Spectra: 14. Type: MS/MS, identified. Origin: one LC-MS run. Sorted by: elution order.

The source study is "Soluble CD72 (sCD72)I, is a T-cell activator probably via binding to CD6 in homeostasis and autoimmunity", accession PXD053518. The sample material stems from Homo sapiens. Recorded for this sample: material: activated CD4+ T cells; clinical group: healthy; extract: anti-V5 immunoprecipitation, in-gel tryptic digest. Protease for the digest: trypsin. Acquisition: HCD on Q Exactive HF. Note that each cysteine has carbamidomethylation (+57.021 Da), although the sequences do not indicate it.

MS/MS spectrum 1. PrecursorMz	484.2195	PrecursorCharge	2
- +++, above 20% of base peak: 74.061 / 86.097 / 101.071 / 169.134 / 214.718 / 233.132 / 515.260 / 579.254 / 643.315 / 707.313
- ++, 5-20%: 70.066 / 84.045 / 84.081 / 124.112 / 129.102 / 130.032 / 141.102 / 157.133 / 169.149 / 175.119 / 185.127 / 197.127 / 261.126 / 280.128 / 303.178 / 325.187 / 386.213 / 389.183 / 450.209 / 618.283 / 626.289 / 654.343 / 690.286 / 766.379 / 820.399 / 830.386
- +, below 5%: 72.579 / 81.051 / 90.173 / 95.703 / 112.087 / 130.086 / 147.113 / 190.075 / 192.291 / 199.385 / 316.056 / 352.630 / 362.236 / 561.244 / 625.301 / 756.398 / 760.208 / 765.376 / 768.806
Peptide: M[+15.9949]LQEM[+15.9949]QR (0.99)
Modifications: oxidation on M1 and oxidation on M5 | Molecular formula: C37H66N12O14S2 | From protein: Guanylate-binding protein 1 (GBP1, P32455) | Protein positions: 505-511 | Order not fixed by the main ion series: none
Fragment matches:
175.12,y1
303.18,y2
450.21,y3
579.25,y4
707.31,y5
820.40,y6
261.13,b2
389.18,b3
386.21,y3-64
515.26,y4-64
561.24,y4-18
643.32,y5-64
690.29,y5-17
756.40,y6-64
197.13,b2-64
325.19,b3-64
233.13,a2
84.05,immonium E-18
86.10,immonium L/I
101.07,immonium Q
112.09,immonium R-17

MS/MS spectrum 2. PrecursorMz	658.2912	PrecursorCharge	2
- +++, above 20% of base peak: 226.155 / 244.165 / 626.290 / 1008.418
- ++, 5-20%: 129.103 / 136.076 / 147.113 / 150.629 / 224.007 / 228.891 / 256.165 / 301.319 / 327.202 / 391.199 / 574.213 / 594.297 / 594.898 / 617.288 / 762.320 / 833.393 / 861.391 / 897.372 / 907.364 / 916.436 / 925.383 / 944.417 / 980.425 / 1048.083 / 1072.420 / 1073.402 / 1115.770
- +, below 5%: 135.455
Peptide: ESQRGM[+15.9949]GYM[+15.9949]PK (0.90)
Modifications: oxidation on M6 and oxidation on M9 | Molecular formula: C53H86N16O19S2 | From protein: Coronin-1A (CORO1A, P31146) | Protein positions: 314-324 | Order not fixed by the main ion series: E1-G7
Fragment matches:
147.11,y1
244.17,y2
391.20,y3
762.32,b7
925.38,b8
1072.42,b9
129.10,y1-18
226.16,y2-18
327.20,y3-64
907.36,b8-18
1008.42,b9-64
626.29,prec-64^2
136.08,immonium Y

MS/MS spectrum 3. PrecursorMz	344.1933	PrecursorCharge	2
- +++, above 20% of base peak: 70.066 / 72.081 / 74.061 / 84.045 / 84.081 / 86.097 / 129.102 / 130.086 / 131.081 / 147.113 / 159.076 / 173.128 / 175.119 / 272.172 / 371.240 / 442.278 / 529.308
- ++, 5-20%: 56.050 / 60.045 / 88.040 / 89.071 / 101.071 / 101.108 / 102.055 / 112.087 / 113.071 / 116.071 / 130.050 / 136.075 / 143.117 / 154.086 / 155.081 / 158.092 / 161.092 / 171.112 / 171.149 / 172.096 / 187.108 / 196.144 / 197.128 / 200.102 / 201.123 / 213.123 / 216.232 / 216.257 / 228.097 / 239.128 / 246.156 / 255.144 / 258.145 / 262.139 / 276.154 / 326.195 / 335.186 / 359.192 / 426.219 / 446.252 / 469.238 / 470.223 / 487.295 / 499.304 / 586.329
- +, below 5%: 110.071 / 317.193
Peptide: TGSAVPR (0.99)
Modifications: none | Molecular formula: C28H50N10O10 | From protein: Thimet oligopeptidase (THOP1, P52888) | Protein positions: 527-533 | Order not fixed by the main ion series: none
Fragment matches:
175.12,y1
272.17,y2
371.24,y3
442.28,y4
529.31,y5
586.33,y6
159.08,b2
158.09,y1-17
255.14,y2-17
228.10,b3-18
74.06,a1
131.08,a2
335.19,prec-18^2
258.15,internal SAV
60.05,immonium S
70.07,immonium P
72.08,immonium V
112.09,immonium R-17

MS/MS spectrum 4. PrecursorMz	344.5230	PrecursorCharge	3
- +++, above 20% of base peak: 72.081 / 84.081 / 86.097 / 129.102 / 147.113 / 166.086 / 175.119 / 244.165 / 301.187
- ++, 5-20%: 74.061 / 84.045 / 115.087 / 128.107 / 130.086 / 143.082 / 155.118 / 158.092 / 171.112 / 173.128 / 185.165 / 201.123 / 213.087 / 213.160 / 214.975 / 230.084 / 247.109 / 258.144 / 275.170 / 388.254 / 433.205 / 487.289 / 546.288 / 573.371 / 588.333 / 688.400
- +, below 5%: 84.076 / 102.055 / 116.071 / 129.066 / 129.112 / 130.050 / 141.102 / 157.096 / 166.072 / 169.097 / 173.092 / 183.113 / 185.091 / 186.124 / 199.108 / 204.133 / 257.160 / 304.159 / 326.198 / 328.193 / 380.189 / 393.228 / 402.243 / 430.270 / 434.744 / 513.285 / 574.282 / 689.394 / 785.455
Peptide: VM[+15.9949]PDGKIQK (0.99)
Modifications: oxidation on M2 | Molecular formula: C44H78N12O14S | From protein: Phenylalanine--tRNA ligase beta subunit (FARSB, Q9NSD9) | Protein positions: 99-107 | Order not fixed by the main ion series: V1-M2, G5-K6
Fragment matches:
147.11,y1
74.06,y1^2
275.17,y2
388.25,y3
573.37,y5
688.40,y6
785.46,y7
393.23,y7^2
247.11,b2
129.10,y1-18
130.09,y1-17
257.16,y2-18
258.14,y2-17
183.11,b2-64
72.08,immonium V
84.05,immonium Q-17
84.08,immonium K-17
86.10,immonium L/I

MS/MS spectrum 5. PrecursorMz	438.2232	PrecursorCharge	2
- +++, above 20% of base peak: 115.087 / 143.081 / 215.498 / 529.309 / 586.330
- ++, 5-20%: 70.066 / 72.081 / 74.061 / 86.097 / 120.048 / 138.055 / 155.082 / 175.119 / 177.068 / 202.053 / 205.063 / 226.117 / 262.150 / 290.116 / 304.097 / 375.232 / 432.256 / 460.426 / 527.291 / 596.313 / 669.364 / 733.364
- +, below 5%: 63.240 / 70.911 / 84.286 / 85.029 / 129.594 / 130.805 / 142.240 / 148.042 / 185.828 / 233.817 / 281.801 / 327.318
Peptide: AAM[+15.9949]GPGISR (0.99)
Modifications: oxidation on M3 | Molecular formula: C35H62N12O12S | From protein: Phosphopentomutase (PGM2, Q96G03) | Protein positions: 64-72 | Order not fixed by the main ion series: none
Fragment matches:
175.12,y1
262.15,y2
375.23,y3
432.26,y4
529.31,y5
586.33,y6
733.36,y7
143.08,b2
290.12,b3
669.36,y7-64
226.12,b3-64
115.09,a2
155.08,internal GP
177.07,internal M[+15.9949]G-28
205.06,internal M[+15.9949]G
70.07,immonium P
86.10,immonium L/I

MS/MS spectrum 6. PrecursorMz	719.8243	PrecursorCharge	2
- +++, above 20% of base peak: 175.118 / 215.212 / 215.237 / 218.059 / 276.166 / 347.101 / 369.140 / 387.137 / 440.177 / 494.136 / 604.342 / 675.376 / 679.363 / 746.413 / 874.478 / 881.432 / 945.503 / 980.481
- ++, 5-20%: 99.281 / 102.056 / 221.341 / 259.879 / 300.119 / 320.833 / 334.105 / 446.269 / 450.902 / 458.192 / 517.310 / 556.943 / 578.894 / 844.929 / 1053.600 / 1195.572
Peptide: CGEM[+15.9949]AQAASAAVTR (0.99)
Modifications: oxidation on M4 | Molecular formula: C55H95N19O22S2 | From protein: Valine--tRNA ligase (VARS1, P26640) | Protein positions: 682-695 | Order not fixed by the main ion series: C1-G2, A11-V12
Fragment matches:
175.12,y1
276.17,y2
446.27,y4
517.31,y5
604.34,y6
675.38,y7
746.41,y8
874.48,y9
945.50,y10
218.06,b2
347.10,b3
494.14,b4
334.11,internal GEM[+15.9949]
102.06,immonium E

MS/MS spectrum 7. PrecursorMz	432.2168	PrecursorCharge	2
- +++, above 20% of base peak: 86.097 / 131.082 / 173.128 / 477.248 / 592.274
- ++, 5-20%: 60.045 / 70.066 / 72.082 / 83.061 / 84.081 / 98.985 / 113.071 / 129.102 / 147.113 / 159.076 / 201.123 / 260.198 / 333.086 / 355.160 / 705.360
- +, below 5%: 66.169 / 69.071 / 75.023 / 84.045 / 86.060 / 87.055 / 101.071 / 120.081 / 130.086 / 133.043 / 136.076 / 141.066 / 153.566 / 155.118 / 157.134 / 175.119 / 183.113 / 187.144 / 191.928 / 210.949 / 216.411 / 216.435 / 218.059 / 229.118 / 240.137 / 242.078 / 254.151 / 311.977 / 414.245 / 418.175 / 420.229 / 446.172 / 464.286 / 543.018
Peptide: ASIDGCIK (0.99)
Modifications: only the fixed ones | Molecular formula: C35H62N10O13S | From protein: Schlafen family member 5 (SLFN5, Q08AF3) | Protein positions: 253-260 | Order not fixed by the main ion series: A1-S2
Fragment matches:
147.11,y1
260.20,y2
420.23,y3
477.25,y4
592.27,y5
705.36,y6
159.08,b2
129.10,y1-18
130.09,y1-17
141.07,b2-18
254.15,b3-18
131.08,a2
173.13,internal SI-28
183.11,internal SI-18
201.12,internal SI
218.06,internal GC
229.12,internal ID
333.09,internal DGC
446.17,internal IDGC
60.05,immonium S
84.08,immonium K-17
86.10,immonium L/I
133.04,immonium C(cam)

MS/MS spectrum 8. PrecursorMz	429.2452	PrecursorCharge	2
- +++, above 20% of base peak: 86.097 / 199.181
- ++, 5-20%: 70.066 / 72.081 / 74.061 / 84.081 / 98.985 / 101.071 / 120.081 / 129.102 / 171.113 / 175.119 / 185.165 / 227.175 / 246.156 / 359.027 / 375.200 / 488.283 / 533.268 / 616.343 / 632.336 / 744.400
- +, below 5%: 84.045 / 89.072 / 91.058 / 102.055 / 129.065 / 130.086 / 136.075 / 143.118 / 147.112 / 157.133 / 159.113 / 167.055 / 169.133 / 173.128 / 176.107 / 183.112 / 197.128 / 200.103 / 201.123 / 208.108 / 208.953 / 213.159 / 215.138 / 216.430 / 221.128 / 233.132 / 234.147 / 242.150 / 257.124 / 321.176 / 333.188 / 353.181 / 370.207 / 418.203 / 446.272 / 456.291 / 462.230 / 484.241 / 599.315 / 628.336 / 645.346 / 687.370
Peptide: LGAQLEAR (0.99)
Modifications: none | Molecular formula: C36H64N12O12 | From protein: Guanylate-binding protein 2 (GBP2, P32456) | Protein positions: 382-389 | Order not fixed by the main ion series: none
Fragment matches:
175.12,y1
246.16,y2
375.20,y3
488.28,y4
616.34,y5
744.40,y7
171.11,b2
242.15,b3
370.21,b4
599.32,y5-17
353.18,b4-17
143.12,a2
129.07,internal GA
200.10,internal AQ
257.12,internal GAQ
84.05,immonium E-18
86.10,immonium L/I
101.07,immonium Q
102.06,immonium E

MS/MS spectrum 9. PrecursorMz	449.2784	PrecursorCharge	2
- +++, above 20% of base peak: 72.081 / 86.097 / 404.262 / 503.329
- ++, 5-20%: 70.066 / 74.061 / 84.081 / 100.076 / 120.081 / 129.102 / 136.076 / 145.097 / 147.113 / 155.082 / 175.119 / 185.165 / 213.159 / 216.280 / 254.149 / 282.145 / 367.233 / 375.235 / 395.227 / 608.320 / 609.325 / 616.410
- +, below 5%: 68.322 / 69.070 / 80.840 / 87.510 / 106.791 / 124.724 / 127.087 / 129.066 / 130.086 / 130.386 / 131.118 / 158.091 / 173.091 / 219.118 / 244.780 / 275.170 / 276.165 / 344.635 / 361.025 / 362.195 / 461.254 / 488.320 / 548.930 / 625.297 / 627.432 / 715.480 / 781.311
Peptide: [-17.0265]-QAVIVTRK (0.98)
Modifications: cyclisation to pyroglutamate on the N-terminus | Molecular formula: C40H72N12O11 | From protein: Pro-interleukin-16 (IL16, Q14005) | Protein positions: 1190-1197 | Order not fixed by the main ion series: Q1-A2, T6-R7
Fragment matches:
147.11,y1
404.26,y3
503.33,y4
616.41,y5
715.48,y6
282.15,b3
395.23,b4
129.10,y1-18
130.09,y1-17
155.08,a2
254.15,a3
367.23,a4
185.17,internal VI-28
213.16,internal VI
72.08,immonium V
74.06,immonium T
84.08,immonium K-17
86.10,immonium L/I

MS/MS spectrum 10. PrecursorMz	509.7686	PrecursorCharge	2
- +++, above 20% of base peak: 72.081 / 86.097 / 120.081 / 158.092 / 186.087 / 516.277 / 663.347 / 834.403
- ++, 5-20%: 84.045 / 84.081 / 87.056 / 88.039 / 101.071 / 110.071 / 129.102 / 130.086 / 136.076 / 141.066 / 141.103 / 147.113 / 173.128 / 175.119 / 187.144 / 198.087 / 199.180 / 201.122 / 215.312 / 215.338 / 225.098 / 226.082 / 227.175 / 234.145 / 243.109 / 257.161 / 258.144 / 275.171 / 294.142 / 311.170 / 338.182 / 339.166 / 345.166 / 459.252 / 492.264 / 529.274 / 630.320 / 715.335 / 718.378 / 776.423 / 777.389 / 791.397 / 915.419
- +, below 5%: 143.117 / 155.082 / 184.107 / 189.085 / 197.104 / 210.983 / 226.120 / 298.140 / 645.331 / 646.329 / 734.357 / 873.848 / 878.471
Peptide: QNIFGPSQK (0.99)
Modifications: none | Molecular formula: C45H71N13O14 | From protein: E3 ubiquitin-protein ligase RNF213 (RNF213, Q63HN8) | Protein positions: 3020-3028 | Order not fixed by the main ion series: Q1-N2, P6-S7
Fragment matches:
147.11,y1
275.17,y2
459.25,y4
516.28,y5
663.35,y6
776.42,y7
243.11,b2
129.10,y1-18
130.09,y1-17
257.16,y2-18
258.14,y2-17
645.33,y6-18
225.10,b2-18
226.08,b2-17
338.18,b3-18
339.17,b3-17
101.07,a1
155.08,internal GP
84.05,immonium Q-17
84.08,immonium K-17
86.10,immonium L/I
87.06,immonium N
120.08,immonium F

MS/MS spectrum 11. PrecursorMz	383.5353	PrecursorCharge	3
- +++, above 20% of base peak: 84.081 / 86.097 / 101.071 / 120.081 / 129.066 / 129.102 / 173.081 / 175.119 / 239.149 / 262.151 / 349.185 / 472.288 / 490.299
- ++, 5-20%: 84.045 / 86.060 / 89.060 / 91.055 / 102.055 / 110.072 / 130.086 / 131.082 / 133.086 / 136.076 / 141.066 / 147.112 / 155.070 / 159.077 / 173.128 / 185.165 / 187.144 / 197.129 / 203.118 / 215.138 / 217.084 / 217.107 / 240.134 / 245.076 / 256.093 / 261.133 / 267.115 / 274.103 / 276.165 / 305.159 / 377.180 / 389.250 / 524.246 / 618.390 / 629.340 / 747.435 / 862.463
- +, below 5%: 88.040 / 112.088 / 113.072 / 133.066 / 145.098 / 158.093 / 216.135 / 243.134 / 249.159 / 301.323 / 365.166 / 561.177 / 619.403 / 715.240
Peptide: GAGTDEKTLTR (0.99)
Modifications: none | Molecular formula: C46H81N15O19 | From protein: Annexin A6 (ANXA6, P08133) | Protein positions: 614-624 | Order not fixed by the main ion series: G1-A2, G3-T4
Fragment matches:
175.12,y1
276.17,y2
389.25,y3
490.30,y4
618.39,y5
747.44,y6
862.46,y7
129.07,b2
472.29,y4-18
101.07,a2
158.09,a3
256.09,internal GTD-18
274.10,internal GTD
84.05,immonium E-18
84.08,immonium K-17
86.10,immonium L/I
88.04,immonium D
102.06,immonium E
112.09,immonium R-17

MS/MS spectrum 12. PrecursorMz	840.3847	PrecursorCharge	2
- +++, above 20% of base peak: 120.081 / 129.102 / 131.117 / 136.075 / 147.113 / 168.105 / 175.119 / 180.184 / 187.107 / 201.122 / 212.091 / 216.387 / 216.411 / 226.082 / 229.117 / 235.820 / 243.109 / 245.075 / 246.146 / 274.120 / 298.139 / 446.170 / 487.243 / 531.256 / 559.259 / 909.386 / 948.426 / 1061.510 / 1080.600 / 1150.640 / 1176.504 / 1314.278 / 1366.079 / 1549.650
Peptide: LCDGINKM[+15.9949]LDEENI (0.90)
Modifications: oxidation on M8 | Molecular formula: C68H114N18O27S2 | From protein: Tumor necrosis factor alpha-induced protein 8 (TNFAIP8, O95379) | Protein positions: 185-198 | Order not fixed by the main ion series: L1-C2, D3-G4, N6-M8, D10-E12, N13-I14
Fragment matches:
246.15,y2
274.12,b2
446.17,b4
559.26,b5
948.43,b8
1061.51,b9
531.26,b9^2
229.12,y2-17
1549.65,y13-17

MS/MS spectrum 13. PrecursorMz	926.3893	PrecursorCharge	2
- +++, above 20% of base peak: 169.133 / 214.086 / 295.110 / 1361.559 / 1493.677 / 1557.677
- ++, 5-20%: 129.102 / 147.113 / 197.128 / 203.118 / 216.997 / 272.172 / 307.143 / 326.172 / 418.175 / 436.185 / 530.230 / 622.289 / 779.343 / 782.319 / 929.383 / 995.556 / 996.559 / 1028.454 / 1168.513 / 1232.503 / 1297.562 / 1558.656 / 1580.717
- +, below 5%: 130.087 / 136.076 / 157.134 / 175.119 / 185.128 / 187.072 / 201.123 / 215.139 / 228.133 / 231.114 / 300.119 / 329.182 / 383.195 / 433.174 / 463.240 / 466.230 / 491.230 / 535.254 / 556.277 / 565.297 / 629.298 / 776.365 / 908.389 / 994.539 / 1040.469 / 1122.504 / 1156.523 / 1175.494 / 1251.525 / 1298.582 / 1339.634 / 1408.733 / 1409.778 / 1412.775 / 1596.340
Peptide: FM[+15.9949]PVEGM[+15.9949]VFCSVECK (0.99)
Modifications: oxidation on M2 and oxidation on M7 | Molecular formula: C79H122N18O25S4 | From protein: Testin (TES, Q9UGI8) | Protein positions: 403-417 | Order not fixed by the main ion series: F1-M2, P3-V4
Fragment matches:
147.11,y1
307.14,y2
436.19,y3
535.25,y4
622.29,y5
782.32,y6
929.38,y7
1028.45,y8
1175.49,y9
1232.50,y10
1361.56,y11
1557.68,y13
779.34,y13^2
295.11,b2
491.23,b4
129.10,y1-18
130.09,y1-17
418.18,y3-18
1168.51,y10-64
1297.56,y11-64
1493.68,y13-64
231.11,b2-64
556.28,b5-64
463.24,a4
326.17,internal PVE
383.20,internal PVEG
433.17,internal VEGM[+15.9949]
530.23,internal PVEGM[+15.9949]
629.30,internal PVEGM[+15.9949]V

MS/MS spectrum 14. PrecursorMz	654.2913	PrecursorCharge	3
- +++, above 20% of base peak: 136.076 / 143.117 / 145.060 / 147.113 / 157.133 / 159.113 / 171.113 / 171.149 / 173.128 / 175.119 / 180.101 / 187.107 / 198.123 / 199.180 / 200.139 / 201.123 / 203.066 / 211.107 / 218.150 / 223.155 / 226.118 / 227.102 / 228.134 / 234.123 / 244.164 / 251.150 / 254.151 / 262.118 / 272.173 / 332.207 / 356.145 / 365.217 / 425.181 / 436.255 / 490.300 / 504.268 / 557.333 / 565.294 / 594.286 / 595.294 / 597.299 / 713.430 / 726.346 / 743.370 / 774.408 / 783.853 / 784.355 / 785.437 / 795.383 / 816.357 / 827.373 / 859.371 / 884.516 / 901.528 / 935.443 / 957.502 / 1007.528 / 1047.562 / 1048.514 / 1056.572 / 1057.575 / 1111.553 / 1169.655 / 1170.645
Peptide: GSVSDEEM[+15.9949]M[+15.9949]ELREAFAK (0.90)
Modifications: oxidation on M8 and oxidation on M9 | Molecular formula: C80H129N21O32S2 | From protein: Plastin-2 (LCP1, P13796) | Protein positions: 4-20 | Order not fixed by the main ion series: G1-S2, S4-R12
Fragment matches:
147.11,y1
218.15,y2
365.22,y3
436.26,y4
565.29,y5
859.37,y14^2
145.06,b2
200.14,y2-18
201.12,y2-17
827.37,y14-64^2
226.12,b3-18